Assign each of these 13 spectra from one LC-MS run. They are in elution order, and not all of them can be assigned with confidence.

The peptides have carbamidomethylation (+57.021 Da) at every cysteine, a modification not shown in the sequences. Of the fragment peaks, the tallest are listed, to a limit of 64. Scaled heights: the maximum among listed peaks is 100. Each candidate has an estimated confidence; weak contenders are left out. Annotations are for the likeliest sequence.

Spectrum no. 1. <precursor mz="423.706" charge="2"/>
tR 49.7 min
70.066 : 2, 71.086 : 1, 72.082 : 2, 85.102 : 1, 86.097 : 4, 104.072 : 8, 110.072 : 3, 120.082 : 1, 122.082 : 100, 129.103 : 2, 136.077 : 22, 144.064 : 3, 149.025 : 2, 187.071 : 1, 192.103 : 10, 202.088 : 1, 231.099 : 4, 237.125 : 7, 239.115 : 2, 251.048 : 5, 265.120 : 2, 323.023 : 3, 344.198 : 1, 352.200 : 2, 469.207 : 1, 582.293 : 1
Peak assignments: Imm-P 70.066, Imm-L/I 86.097, Imm-H 110.072, Imm-Y 136.077, y2 231.099, a2 237.125, b2 265.120, internal-LTH 352.200, y4 469.207, y5 582.293
Proposed peptide: YTLTHPD, toss-up
Neutral mass: 845.397 Da

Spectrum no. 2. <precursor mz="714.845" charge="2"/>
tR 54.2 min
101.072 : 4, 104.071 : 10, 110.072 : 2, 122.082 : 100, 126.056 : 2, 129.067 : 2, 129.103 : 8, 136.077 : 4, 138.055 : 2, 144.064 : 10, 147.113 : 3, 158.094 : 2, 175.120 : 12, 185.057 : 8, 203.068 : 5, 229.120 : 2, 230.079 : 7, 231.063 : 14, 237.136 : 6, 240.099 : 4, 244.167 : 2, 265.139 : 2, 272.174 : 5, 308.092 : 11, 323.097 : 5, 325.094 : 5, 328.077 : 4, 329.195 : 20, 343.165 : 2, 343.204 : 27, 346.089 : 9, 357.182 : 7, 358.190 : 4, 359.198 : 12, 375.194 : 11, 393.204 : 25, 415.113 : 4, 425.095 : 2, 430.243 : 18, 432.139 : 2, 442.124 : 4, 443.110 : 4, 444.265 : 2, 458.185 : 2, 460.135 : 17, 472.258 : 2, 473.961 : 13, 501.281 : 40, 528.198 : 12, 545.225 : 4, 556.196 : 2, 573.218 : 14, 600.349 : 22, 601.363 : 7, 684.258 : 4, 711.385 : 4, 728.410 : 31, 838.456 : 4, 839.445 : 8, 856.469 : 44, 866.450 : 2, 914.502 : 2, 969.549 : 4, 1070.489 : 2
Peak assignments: Imm-Q 101.072, y1-NH3 158.094, y1 175.120, a2 203.068, internal-DN 230.079, b2 231.063, y2 272.174, b3-H2O 328.077, y3 329.195, internal-DNI 343.165, b3 346.089, y4 430.243, a4 432.139, b4-H2O 442.124, b4-NH3 443.110, b4 460.135, y5 501.281, a5 545.225, b5-NH3 556.196, b5 573.218, y6 600.349, b6-NH3 684.258, y7-NH3 711.385, y7 728.410, y8-H2O 838.456, y8-NH3 839.445, y8 856.469, y9 969.549
Proposed peptide: DDDNIQQVATGPR, near certain
Matched intensity: 49%; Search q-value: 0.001; Neutral mass: 1427.675 Da; Order not fixed by the main ion series: none

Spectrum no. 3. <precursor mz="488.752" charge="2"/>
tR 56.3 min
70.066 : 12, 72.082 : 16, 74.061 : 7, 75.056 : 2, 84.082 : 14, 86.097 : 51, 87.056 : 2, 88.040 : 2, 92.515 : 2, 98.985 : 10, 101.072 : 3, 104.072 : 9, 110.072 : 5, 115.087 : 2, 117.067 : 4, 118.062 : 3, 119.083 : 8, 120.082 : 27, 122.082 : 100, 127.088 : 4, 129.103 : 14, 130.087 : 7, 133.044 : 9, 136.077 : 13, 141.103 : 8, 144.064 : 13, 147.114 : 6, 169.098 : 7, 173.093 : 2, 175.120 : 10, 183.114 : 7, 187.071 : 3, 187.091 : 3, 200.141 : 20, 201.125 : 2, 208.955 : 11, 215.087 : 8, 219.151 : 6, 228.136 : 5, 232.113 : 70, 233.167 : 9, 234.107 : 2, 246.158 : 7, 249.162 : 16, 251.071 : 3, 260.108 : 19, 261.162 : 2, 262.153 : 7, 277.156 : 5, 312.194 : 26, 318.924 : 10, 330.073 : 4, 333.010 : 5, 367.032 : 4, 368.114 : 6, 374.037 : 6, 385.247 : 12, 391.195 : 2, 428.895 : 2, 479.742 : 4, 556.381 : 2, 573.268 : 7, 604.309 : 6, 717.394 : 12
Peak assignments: Imm-V 72.082, Imm-L/I 86.097, Imm-N 87.056, a1 133.044, y1 175.120, a2 232.113, b2 260.108, y2 262.153, y3 391.195, p-H2O(2+) 479.742, y5 604.309, y6 717.394
Proposed peptide: CVLNVESR, likely
Neutral mass: 975.489 Da

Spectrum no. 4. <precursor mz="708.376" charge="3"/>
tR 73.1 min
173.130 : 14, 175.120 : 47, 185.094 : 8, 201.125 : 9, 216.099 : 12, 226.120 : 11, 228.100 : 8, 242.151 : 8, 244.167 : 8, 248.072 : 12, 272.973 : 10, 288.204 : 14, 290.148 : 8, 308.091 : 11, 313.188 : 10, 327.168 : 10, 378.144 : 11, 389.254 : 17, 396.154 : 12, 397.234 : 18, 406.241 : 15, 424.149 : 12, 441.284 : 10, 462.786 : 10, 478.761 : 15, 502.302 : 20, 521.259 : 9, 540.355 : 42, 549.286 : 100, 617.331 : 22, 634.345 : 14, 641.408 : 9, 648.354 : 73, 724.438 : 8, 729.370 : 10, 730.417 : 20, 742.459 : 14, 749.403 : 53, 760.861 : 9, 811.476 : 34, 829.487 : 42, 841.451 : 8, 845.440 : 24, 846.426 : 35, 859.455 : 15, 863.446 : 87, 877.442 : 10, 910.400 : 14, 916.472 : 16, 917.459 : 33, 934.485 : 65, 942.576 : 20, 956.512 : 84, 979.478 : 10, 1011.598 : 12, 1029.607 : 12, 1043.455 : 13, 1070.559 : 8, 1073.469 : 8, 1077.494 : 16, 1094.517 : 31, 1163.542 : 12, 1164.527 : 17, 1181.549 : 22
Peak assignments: internal-VT-CO 173.130, y1 175.120, internal-VT 201.125, internal-NT 216.099, internal-LQ 242.151, internal-SC 248.072, y2 288.204, internal-LQA 313.188, y3 389.254, b8-H2O(2+) 406.241, b4 441.284, b9-H2O(2+) 462.786, b5 540.355, y4 549.286, b6 641.408, y5 648.354, b7-H2O 724.438, b7 742.459, y6 749.403, b8-H2O 811.476, b8 829.487, y7-H2O 845.440, y7-NH3 846.426, y7 863.446, y16(2+) 877.442, y8-H2O 916.472, y8-NH3 917.459, y8 934.485, b9 942.576, b10-H2O 1011.598, b10 1029.607, y9-NH3 1077.494, y9 1094.517, y10-H2O 1163.542, y10-NH3 1164.527, y10 1181.549
Proposed peptide: KLQAVTTSLSCANTVCTLR, near certain
Matched intensity: 71%; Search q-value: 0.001; Protein match: Ricinusin, putative (IscW_ISCW023901, B7QMQ5); Neutral mass: 2122.106 Da; Order not fixed by the main ion series: K1-Q3

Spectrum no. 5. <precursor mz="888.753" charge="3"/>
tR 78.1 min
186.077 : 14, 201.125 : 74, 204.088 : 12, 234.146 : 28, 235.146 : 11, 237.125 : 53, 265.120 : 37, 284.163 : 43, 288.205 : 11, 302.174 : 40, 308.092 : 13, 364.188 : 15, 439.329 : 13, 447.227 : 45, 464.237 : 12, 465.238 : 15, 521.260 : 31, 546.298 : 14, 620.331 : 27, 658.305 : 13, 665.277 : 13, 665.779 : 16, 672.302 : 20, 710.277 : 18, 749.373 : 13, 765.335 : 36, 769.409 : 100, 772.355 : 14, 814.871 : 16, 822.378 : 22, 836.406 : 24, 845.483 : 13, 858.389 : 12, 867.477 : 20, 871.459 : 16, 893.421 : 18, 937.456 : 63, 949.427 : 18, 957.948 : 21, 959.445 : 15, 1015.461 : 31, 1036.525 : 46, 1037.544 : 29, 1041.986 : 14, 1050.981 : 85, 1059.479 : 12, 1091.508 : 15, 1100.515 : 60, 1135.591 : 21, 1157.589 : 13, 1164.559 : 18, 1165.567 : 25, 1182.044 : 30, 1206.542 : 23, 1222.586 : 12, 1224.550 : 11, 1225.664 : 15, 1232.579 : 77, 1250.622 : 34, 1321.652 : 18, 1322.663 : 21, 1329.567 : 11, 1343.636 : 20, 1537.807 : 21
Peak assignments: b2 201.125, y2 234.146, internal-TY-CO 237.125, internal-TY 265.120, b3-H2O 284.163, b3 302.174, internal-VTY 364.188, b4-H2O 447.227, y4 464.237, b4 465.238, y5 521.260, b5-H2O 546.298, y6 620.331, b12(2+) 672.302, y7 749.373, b14(2+) 765.335, b15(2+) 814.871, y8 836.406, y9 937.456, y18(2+) 957.948, y19(2+) 1015.461, y10 1036.525, y20(2+) 1050.981, b10 1059.479, y21-H2O(2+) 1091.508, y21(2+) 1100.515, y11 1135.591, y22(2+) 1182.044, b11 1206.542, y23(2+) 1232.579, y12 1250.622, y13 1321.652, y13+i 1322.663
Proposed peptide: TVTYVADETGFHADVVTSEVGTESK with a sodium ion in place of a proton (+21.982 Da) (unlocalised), very likely
Protein match: Cuticular protein, putative (IscW_ISCW017291, B7PA49); Neutral mass: 2663.237 Da

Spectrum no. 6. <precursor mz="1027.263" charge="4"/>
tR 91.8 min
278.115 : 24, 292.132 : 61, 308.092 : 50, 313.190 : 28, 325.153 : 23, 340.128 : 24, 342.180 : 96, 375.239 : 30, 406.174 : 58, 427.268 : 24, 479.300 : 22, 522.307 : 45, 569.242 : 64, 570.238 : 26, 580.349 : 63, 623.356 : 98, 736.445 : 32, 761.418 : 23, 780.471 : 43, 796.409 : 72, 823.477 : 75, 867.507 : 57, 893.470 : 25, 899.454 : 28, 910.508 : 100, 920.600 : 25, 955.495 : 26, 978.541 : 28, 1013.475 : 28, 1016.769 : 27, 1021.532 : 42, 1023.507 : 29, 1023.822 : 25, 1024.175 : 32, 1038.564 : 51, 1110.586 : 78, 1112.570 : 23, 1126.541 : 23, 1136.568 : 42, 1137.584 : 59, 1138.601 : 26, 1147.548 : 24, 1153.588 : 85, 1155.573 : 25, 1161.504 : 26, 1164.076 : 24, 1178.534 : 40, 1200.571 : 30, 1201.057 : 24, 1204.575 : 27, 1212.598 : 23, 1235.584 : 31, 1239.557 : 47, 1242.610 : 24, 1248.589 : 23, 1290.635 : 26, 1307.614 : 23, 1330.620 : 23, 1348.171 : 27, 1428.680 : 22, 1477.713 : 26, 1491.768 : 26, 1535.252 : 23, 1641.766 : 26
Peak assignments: b3-NH3 325.153, b3 342.180, y3 375.239, y4 522.307, y5 623.356, y6 736.445, y7 823.477, y8-NH3 893.470, y8 910.508, y9-NH3 1021.532, b27(3+) 1023.507, y9 1038.564, y10-NH3 1136.568, y20-NH3(2+) 1147.548, y10 1153.588
Proposed peptide: LNNLAVFHEGKDIESQLNLHYGSNCVDQSSITFK[Carbamyl]GK, long shot or LNNLAVFHEGKDIESQLNLHYGSNCVDQSSITFKGK[Carbamyl], long shot
Too few site-determining ions to place the modification firmly.
Neutral mass: 4105.023 Da

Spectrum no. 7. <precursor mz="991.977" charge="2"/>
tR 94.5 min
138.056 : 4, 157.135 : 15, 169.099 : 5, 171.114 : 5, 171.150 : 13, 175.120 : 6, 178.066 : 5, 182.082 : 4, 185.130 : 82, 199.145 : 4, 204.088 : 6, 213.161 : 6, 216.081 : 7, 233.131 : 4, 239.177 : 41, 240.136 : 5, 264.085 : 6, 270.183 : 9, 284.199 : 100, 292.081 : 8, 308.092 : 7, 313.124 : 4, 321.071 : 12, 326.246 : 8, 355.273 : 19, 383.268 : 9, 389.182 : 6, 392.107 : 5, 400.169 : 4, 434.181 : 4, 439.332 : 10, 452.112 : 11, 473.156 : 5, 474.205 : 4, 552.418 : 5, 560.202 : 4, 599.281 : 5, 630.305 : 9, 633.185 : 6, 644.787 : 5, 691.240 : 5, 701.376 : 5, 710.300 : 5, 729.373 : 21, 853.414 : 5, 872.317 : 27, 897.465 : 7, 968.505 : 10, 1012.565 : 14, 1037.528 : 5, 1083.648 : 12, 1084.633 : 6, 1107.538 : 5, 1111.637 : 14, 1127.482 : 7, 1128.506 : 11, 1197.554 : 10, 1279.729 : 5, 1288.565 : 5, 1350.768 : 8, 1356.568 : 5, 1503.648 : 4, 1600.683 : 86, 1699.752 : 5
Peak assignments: a2 157.135, internal-PA 169.099, internal-AV 171.114, internal-VV-CO 171.150, y1 182.082, b2 185.130, internal-VV 199.145, internal-PAA 240.136, internal-CM-CO 264.085, internal-AVV 270.183, b3 284.199, internal-CM 292.081, y2 313.124, internal-CC 321.071, a4 355.273, b4 383.268, internal-ACC 392.107, internal-PAAC 400.169, internal-CCM 452.112, y3 473.156, internal-PFND 474.205, internal-PAACC 560.202, internal-PFNDR 630.305, y4 633.185, internal-PAACCM 691.240, internal-PFNDRV 729.373, y7 872.317, b9 1012.565, b10 1111.637, y9 1127.482, b12 1279.729, b13 1350.768, y11 1356.568, y13 1600.683, y14 1699.752
Proposed peptide: IAVVPFNDRVPAACCMY, near certain
Matched intensity: 71%; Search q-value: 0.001; Protein match: Putative salivary protein (8037993, Q4PN05); Neutral mass: 1981.939 Da; Order not fixed by the main ion series: I1-A2, P5-F6, N7-D8, P11-A12

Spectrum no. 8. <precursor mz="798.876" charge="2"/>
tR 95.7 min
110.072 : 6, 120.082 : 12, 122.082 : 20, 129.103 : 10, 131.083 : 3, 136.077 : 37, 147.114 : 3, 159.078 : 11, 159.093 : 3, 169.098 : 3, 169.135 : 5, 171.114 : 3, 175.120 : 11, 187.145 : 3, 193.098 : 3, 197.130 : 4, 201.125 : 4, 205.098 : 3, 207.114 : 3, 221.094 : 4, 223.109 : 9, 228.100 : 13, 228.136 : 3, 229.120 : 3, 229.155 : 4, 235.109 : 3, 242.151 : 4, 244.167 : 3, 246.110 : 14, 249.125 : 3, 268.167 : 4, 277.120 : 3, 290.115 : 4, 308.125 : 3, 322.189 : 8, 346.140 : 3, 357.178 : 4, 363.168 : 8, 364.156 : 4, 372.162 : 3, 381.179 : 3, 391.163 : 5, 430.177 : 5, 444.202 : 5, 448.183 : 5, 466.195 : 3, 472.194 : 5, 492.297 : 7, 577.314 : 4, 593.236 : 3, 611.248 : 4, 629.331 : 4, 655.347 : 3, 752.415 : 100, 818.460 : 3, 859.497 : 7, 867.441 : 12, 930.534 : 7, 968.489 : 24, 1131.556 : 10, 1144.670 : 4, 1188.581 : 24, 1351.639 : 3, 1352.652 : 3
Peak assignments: Imm-F 120.082, a2 131.083, Imm-Y 136.077, b2 159.078, internal-GL 171.114, y1 175.120, internal-YG-CO 193.098, internal-YG 221.094, b3-H2O 228.100, b3 246.110, internal-GSY-H2O 290.115, internal-GSY 308.125, y2 322.189, b4-H2O 391.163, b5-H2O 448.183, b5 466.195, y4 492.297, b6-H2O 611.248, y6 752.415, y7 867.441, y8 968.489, y9 1131.556, y10 1188.581, y11 1351.639, y11+i 1352.652
Proposed peptide: TGSYGYTDPYGLFR, likely
Neutral mass: 1595.737 Da

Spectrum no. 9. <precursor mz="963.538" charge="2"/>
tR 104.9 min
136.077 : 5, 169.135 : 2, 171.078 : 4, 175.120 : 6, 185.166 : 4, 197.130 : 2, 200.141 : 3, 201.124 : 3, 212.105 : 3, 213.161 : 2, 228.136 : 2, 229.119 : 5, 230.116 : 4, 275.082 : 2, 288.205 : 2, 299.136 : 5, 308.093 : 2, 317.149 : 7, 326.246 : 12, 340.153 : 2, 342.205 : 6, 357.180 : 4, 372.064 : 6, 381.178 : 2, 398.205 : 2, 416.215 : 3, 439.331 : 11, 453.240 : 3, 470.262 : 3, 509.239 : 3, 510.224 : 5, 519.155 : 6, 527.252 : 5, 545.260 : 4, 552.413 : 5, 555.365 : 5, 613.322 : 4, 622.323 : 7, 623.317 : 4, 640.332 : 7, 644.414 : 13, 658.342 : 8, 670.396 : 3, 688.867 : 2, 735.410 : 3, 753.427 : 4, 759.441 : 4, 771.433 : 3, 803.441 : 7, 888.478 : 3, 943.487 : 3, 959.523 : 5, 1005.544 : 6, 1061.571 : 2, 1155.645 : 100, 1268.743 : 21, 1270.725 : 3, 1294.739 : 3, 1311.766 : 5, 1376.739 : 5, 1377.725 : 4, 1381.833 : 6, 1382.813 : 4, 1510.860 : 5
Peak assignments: internal-PV-CO 169.135, b2-H2O 171.078, y1 175.120, internal-LV-CO 185.166, internal-PV 197.130, internal-QV-CO 200.141, internal-VE-CO 201.124, internal-TQ-H2O 212.105, internal-LV 213.161, internal-QV 228.136, internal-VE 229.119, internal-TQ 230.116, y2 288.205, b3-H2O 299.136, b3 317.149, internal-LVL 326.246, internal-VEL 342.205, internal-QVE 357.180, b4-H2O 398.205, b4 416.215, internal-QVEL 470.262, b5-H2O 527.252, b5 545.260, b6-H2O 640.332, y6 644.414, b6 658.342, b7-H2O 753.427, y7 759.441, b7 771.433, y8 888.478, y9 959.523, y11 1155.645, y14 1510.860
Proposed peptide: STQVELLPVAEDSGLVLR, near certain
Matched intensity: 62%; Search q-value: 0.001; Protein match: Hemelipoglycoprotein, putative (IscW_ISCW012424, B7QGE3); Neutral mass: 1925.061 Da; Order not fixed by the main ion series: S1-Q3, P8-V9, S13-V16

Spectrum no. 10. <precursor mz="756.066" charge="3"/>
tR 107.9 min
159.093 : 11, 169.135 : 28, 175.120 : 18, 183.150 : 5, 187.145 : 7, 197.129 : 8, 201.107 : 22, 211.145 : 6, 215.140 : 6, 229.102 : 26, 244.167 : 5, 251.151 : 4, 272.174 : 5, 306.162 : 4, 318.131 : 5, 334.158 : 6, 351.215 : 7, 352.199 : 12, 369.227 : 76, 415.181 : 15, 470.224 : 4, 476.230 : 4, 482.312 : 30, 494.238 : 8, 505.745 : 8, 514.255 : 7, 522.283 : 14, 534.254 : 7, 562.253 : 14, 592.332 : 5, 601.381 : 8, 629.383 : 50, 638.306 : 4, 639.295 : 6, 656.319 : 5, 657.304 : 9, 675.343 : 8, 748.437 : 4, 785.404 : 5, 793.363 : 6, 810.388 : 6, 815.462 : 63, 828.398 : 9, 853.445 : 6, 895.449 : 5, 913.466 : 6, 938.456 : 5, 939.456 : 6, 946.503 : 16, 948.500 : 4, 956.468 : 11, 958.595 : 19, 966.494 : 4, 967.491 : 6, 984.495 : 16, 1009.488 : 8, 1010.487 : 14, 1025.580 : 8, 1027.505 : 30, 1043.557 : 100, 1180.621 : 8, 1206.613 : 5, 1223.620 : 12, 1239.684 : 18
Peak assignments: Imm-W 159.093, internal-PV-CO 169.135, y1 175.120, internal-IP-CO 183.150, internal-PV 197.129, internal-PM-CO 201.107, internal-IP 211.145, internal-PM 229.102, internal-IH 251.151, y2 272.174, internal-WF-CO 306.162, internal-MW 318.131, internal-WF 334.158, y3-H2O 351.215, y3-NH3 352.199, y3 369.227, internal-PMW 415.181, b7-NH3(2+) 470.224, b4-H2O 476.230, y4 482.312, b4 494.238, b8-NH3(2+) 505.745, b8(2+) 514.255, y8(2+) 522.283, internal-PMWF 562.253, y5 629.383, b5-H2O 639.295, b5 657.304, b6-H2O 810.388, y6 815.462, b6 828.398, b7-H2O 938.456, b7-H2O+i 939.456, y7 946.503, b7 956.468, b8-H2O 1009.488, b8 1027.505, y8 1043.557, b10 1223.620, y10 1239.684
Proposed peptide: ENIHYK[Carbamyl]QAPVPMWFIPPR, very likely
Matched intensity: 80%; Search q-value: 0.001; Neutral mass: 2265.176 Da; Order not fixed by the main ion series: E1-H4, P9-V10

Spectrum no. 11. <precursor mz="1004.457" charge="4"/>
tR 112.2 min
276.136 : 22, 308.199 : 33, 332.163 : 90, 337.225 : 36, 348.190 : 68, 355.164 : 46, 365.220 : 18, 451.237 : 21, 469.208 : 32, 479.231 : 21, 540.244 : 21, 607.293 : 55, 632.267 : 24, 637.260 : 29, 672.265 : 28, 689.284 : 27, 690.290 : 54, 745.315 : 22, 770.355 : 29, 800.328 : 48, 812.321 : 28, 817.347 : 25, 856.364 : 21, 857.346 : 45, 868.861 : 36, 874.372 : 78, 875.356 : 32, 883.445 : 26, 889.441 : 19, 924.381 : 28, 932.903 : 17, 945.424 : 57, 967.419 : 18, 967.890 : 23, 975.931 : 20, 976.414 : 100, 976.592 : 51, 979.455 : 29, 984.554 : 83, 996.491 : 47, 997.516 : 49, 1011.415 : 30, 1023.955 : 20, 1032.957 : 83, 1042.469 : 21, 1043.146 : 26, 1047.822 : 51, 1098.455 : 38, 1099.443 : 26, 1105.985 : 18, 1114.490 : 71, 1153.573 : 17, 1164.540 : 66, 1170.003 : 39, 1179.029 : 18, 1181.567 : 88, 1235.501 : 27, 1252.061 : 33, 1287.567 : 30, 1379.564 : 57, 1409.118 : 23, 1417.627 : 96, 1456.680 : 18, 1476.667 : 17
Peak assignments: internal-FQ 276.136, internal-PPI 308.199, internal-PYA 332.163, y4 348.190, internal-PQE 355.164, internal-GPPI 365.220, internal-PQEN 469.208, internal-PYAF 479.231, b6 540.244, internal-PYAFQ 607.293, internal-PQENY 632.267, b7-NH3 637.260, y14(2+) 690.290, y8 745.315, internal-PYAFQY 770.355, b8-NH3 800.328, y16(2+) 812.321, b8 817.347, b9-H2O 856.364, b9-NH3 857.346, y17(2+) 868.861, b9 874.372, y18-NH3(2+) 924.381, y18(2+) 932.903, y26(3+) 945.424, y19-H2O(2+) 967.419, y19-NH3(2+) 967.890, y19(2+) 976.414, y10 1011.415, y20-H2O(2+) 1023.955, y20(2+) 1032.957, b29(3+) 1047.822, y11 1098.455, y21-NH3(2+) 1105.985, y21(2+) 1114.490, a12 1153.573, b12-NH3 1164.540, y22-NH3(2+) 1170.003, b12 1181.567, y12 1235.501, y23(2+) 1252.061, y24(2+) 1287.567, y14 1379.564, y26-NH3(2+) 1409.118, y26(2+) 1417.627
Proposed peptide: GGAPQENYGPPIPYAFQYLSQLEDGSHSHEQN[Ammonia-loss]GDGSGK, toss-up or GGAPQENYGPPIPYAFQYLSQLEDGSHSHEQ[Ammonia-loss]NGDGSGK, long shot
Too few site-determining ions to place the modification firmly.
Neutral mass: 4013.799 Da

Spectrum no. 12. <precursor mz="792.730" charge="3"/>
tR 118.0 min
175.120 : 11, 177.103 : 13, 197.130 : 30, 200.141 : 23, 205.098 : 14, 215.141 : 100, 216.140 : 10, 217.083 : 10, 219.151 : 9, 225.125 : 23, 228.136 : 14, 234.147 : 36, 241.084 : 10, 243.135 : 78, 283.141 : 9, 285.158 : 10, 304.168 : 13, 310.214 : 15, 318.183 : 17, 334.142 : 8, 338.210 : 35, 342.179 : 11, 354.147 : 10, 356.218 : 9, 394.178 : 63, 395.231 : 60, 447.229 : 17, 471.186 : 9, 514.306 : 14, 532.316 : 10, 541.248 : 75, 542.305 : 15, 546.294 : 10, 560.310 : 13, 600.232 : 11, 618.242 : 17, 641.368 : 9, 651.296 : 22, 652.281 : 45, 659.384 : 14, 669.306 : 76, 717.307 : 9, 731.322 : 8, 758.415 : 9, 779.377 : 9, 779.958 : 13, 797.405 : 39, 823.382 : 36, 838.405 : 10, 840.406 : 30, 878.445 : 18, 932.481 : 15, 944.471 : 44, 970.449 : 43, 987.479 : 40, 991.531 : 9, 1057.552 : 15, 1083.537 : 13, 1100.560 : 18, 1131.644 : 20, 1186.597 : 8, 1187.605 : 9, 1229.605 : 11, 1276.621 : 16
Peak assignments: internal-GF-CO 177.103, internal-GF 205.098, a2 215.141, y2-H2O 216.140, internal-SE 217.083, b2-H2O 225.125, y2 234.147, b2 243.135, internal-GFV 304.168, internal-IGF 318.183, b3-H2O 338.210, b3 356.218, y3 394.178, b4-H2O 395.231, a5 532.316, y4 541.248, b5-H2O 542.305, b5 560.310, b6-H2O 641.368, y5-H2O 651.296, y5-NH3 652.281, b6 659.384, y5 669.306, y6-NH3 823.382, y6 840.406, b9 932.481, y7-NH3 970.449, y7 987.479, y8-NH3 1083.537, y8 1100.560, y9 1229.605, b12 1276.621
Proposed peptide: ELIGFVSEGSQELFK[Carbamyl]QFCSK, very likely
Matched intensity: 68%; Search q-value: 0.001; Protein match: Putative salivary protein (8037993, Q4PN05); Neutral mass: 2375.168 Da; Order not fixed by the main ion series: E1-L2, G4-F5, S7-G9, S10-Q11, S19-K20

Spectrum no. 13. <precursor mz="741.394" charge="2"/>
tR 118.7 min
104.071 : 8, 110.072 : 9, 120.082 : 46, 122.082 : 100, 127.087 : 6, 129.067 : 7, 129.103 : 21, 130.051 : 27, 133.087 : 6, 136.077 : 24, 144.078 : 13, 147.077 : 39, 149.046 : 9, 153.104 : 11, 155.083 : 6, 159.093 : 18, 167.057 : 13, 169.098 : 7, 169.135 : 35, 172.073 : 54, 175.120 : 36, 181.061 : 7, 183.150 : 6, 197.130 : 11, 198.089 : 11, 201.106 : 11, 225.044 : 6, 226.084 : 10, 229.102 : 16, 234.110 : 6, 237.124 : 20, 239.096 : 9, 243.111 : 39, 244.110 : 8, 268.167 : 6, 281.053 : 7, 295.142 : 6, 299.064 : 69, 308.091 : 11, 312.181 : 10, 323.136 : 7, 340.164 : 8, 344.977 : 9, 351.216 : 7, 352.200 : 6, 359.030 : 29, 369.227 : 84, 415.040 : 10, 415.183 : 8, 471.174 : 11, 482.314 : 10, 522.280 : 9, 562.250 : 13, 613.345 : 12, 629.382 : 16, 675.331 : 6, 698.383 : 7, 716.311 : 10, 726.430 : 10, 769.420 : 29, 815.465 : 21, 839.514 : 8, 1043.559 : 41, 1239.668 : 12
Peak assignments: Imm-F 120.082, a1 144.078, Imm-W 159.093, b1 172.073, y1 175.120, b2-NH3 226.084, b2 243.111, internal-APV 268.167, b3-NH3 323.136, b3 340.164, y3-H2O 351.216, y3-NH3 352.200, y3 369.227, internal-PMW 415.183, y4 482.314, y8(2+) 522.280, internal-PMWF 562.250, y5 629.382, y6 815.465, y8 1043.559
Proposed peptide: [Carbamyl]-QAPVPMWFIPPR, very likely
Matched intensity: 39%; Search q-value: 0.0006; Neutral mass: 1480.773 Da; Order not fixed by the main ion series: P5-M6

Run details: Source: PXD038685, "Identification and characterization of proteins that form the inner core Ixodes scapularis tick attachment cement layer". Species in the dataset: Ixodes scapularis and Oryctolagus cuniculus. Recorded for this sample: extract: urea protein extract, trypsin digest. Digestion was done with trypsin. These spectra were measured on Q Exactive HF.